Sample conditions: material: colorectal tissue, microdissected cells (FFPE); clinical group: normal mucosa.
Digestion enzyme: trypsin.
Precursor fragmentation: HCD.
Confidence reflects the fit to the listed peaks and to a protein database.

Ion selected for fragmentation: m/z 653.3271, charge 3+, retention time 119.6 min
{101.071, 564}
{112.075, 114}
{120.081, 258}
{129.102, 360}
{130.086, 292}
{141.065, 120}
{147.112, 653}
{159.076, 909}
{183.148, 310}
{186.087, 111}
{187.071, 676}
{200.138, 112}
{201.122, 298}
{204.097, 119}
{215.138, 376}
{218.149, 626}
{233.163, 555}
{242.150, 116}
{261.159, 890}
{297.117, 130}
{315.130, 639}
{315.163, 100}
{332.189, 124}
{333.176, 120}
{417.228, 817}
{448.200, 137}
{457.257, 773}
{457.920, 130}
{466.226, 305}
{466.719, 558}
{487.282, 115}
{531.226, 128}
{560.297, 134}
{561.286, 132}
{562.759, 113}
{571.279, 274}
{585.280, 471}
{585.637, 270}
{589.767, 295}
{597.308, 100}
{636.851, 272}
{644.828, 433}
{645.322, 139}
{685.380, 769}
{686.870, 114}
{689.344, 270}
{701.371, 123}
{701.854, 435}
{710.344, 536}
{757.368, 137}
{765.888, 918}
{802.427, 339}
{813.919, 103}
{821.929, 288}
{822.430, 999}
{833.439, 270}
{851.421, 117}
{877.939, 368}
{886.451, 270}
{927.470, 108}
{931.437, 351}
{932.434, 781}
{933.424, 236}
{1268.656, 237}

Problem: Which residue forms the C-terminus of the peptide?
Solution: Lysine, K.

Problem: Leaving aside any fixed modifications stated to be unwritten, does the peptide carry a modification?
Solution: Yes, it carries carbamidomethylation on C9 and deamidation on N15.

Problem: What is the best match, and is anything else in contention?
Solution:
  DAQLQNARC(cam)VLQIDN(deam)AK [very high]

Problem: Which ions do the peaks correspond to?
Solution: 101.071 (imm. Q) | 129.102 (y1-H2O) | 130.086 (y1-NH3) | 147.112 (y1) | 159.076 (a2) | 186.087 (internal NA) | 187.071 (b2) | 200.138 (y2-H2O) | 201.122 (y2-NH3) | 218.149 (y2) | 242.150 (internal QL) | 297.117 (b3-H2O) | 315.130 (b3) | 315.163 (y3-H2O) | 333.176 (y3) | 448.200 (y4) | 561.286 (y5) | 644.828 (y11^2) | 689.344 (y6) | 701.854 (y12^2) | 757.368 (y13-NH3^2) | 765.888 (y13^2) | 802.427 (y7) | 813.919 (y14-NH3^2) | 822.430 (y14^2) | 877.939 (y15-NH3^2) | 886.451 (y15^2)